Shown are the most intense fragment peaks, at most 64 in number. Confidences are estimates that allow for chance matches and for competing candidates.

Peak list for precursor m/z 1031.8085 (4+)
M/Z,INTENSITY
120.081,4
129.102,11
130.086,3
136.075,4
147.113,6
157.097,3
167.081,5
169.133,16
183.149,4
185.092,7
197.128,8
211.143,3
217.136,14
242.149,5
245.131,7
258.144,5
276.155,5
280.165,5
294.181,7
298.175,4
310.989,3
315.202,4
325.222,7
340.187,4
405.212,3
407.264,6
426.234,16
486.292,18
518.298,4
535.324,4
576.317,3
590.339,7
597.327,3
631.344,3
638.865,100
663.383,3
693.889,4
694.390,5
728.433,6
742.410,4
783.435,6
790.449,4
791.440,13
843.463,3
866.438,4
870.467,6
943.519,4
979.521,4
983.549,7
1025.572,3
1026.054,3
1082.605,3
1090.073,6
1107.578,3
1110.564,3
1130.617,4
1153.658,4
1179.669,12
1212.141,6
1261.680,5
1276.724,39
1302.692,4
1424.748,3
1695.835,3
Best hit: IMPVKQSYYLQTQDPIKLFEPSLQPPVIQQQPLEK
How sure: 90%
Other possibilities: none close
Elemental formula: C191H303N45O54S; Precursor error: -0.5 ppm; Backbone bonds with an ion: 13 of 34; Source protein: Nonsense-mediated mRNA decay factor SMG7 (Smg7, Q5RJH6); Residues: 764-798; Observed mass: 4123.205 Da; Order not fixed by the main ion series: I1-M2, V4-Y9, L10-D14, P15-E20, P21-Q24, P26-V27, P32-L33
Explained peaks: 120.08 F immonium; 129.10 y1-H2O; 130.09 y1-NH3; 136.08 Y immonium; 147.11 y1; 157.10 int PS-CO; 167.08 int PS-H2O; 169.13 int PV-CO; 183.15 int PI-CO; 185.09 int PS; 197.13 int PV; 211.14 int PI; 217.14 a2; 242.15 int LQ; 245.13 b2; 258.14 y2-H2O; 276.16 y2; 280.17 int PSL-H2O; 294.18 int PPV; 298.18 int PSL; 325.22 int PVK; 340.19 int PLE; 405.21 int YLQ; 407.26 int PPVI; 426.23 int PSLQ; 486.29 y4; 518.30 int KLFE; 535.32 int PPVIQ; 590.34 y10²⁺; 597.33 y5-NH3; 638.87 y11²⁺; 663.38 int PPVIQQ; 693.89 y12-H2O²⁺; 694.39 int PVIQQQ; 728.43 int PIKLFE; 742.41 y6; 870.47 y7; 983.55 y8; 1110.56 b9; 1179.67 y10; 1212.14 b20²⁺; 1261.68 y32³⁺; 1276.72 y11; 1424.75 b24²⁺; 1695.84 b14

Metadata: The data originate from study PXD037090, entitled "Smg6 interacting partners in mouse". Origin (species): Mus musculus. The sample: material: testis lysate; treatment: immunoprecipitation with anti-SMG7. Proteins were digested with trypsin. The instrument was LTQ Orbitrap Elite, and the fragmentation method was HCD.